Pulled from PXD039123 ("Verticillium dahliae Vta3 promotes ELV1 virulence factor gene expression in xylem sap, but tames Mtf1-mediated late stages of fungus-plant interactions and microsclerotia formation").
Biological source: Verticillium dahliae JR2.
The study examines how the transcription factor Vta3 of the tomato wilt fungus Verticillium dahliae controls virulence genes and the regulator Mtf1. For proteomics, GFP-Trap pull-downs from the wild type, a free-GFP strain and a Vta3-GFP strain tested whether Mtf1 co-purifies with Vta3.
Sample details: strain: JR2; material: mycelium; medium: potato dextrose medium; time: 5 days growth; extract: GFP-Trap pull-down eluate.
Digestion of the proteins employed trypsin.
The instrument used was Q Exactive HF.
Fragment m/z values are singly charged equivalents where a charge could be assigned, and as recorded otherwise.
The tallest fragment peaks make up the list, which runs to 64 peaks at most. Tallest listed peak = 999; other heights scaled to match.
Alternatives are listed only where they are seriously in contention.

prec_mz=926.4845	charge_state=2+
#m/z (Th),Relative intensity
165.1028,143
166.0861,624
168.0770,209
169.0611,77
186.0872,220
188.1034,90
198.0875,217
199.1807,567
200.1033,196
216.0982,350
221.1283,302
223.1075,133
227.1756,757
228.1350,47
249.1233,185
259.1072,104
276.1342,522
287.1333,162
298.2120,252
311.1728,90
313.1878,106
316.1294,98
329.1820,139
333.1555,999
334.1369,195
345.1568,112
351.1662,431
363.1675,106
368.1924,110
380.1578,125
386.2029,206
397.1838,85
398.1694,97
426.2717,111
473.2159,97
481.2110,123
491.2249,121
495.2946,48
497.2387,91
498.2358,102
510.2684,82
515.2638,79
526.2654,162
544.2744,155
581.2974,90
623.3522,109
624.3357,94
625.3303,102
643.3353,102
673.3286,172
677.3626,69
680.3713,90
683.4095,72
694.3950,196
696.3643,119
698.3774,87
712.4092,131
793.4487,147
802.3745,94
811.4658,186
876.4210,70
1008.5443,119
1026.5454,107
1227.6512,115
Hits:
- LLAQGGTAVGTGINTFQGF (prob. 0.99)
Modifications: none; Molecular formula: C83H130N22O26; Calculated mass: 1850.9527 Da; Error: +1.0 ppm; Bonds covered: 8 of 18; From protein: fumarate hydratase (BJF96_g5367, A0A2J8D115); Location: 268-286; Measured neutral mass: 1850.954 Da; Order not fixed by the main ion series: G5-V9, G10-T15
Peak identities:
ion	m/z
y(1)	166.0861
y(2)	223.1075
y(3)	351.1662
y(4)	498.2358
b(2)	227.1756
b(3)	298.2120
b(4)	426.2717
b(9)	811.4658
y(3)-H2O	333.1555
y(3)-NH3	334.1369
y(4)-NH3	481.2110
b(7)-H2O	623.3522
b(7)-NH3	624.3357
b(8)-H2O	694.3950
b(9)-H2O	793.4487
b(12)-H2O	1008.5443
a(2)	199.1807
internal GGT-H2O	198.0875
internal GGT	216.0982
internal AVG	228.1350
internal GGTA	287.1333
internal INT-H2O	311.1728
internal LAQ	313.1878
internal INT	329.1820
internal NTF-H2O	345.1568
internal NTF	363.1675
internal TGIN	386.2029
internal NTFQ	491.2249